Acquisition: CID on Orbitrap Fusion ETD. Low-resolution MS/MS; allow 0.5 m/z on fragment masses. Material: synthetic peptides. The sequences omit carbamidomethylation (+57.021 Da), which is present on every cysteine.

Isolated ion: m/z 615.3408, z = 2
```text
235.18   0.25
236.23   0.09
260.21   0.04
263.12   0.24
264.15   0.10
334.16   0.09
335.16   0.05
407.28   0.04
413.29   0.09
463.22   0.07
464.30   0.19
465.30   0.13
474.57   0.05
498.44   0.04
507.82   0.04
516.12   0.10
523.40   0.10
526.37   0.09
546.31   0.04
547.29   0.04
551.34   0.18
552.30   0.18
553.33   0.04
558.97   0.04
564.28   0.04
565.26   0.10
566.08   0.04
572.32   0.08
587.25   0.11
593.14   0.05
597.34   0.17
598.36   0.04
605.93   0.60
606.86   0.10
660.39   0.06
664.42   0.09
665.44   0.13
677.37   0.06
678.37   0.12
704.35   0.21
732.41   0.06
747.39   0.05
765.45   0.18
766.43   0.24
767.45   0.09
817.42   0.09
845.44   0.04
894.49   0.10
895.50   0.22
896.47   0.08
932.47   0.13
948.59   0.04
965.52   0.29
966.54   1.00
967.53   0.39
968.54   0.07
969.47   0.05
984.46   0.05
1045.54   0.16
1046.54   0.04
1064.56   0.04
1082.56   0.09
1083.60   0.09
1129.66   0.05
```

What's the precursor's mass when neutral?
From (m/z − 1.00728) × 2 we get 1228.667 Da.

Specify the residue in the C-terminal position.
K = lysine.

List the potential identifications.
LALDIVDEDVK
Posterior probability: 0.99

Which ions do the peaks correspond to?
b4 = 413.29, y9^2 = 523.40, b5 = 526.37, y10^2 = 558.97, y5-H2O = 587.25, prec-H2O^2 = 605.93, y6 = 704.35, y7 = 817.42, y8 = 932.47, b9-H2O = 966.54, b9-H2O 13C = 967.53, b9 = 984.46, y9 = 1045.54, y9 13C = 1046.54